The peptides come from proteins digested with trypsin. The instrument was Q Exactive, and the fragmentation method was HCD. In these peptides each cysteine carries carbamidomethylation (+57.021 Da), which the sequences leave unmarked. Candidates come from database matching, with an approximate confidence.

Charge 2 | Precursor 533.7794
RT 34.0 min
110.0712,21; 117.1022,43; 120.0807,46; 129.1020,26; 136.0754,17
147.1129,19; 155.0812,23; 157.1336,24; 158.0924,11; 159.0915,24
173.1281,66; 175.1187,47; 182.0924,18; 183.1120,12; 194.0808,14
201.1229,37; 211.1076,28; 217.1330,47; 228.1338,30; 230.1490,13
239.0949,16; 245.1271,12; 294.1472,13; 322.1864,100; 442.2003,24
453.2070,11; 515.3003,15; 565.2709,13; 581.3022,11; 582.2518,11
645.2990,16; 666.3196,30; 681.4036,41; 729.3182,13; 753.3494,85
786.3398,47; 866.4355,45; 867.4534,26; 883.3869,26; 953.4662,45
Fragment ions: [(120.0807, "immonium F"), (158.0924, "y1-NH3+"), (173.1281, "a2+"), (175.1187, "y1+"), (183.1120, "b2-H2O+"), (201.1229, "b2+"), (322.1864, "y2+"), (565.2709, "y4+"), (666.3196, "y5+"), (753.3494, "y6+"), (866.4355, "y7+"), (953.4662, "y8+")]
Assignment: LSLSTQDFR
Confidence in the match: very high
Elemental formula: C46H75N13O16
Bonds covered: 7 of 8
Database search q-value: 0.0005
Residues the ladder does not order: Q6-D7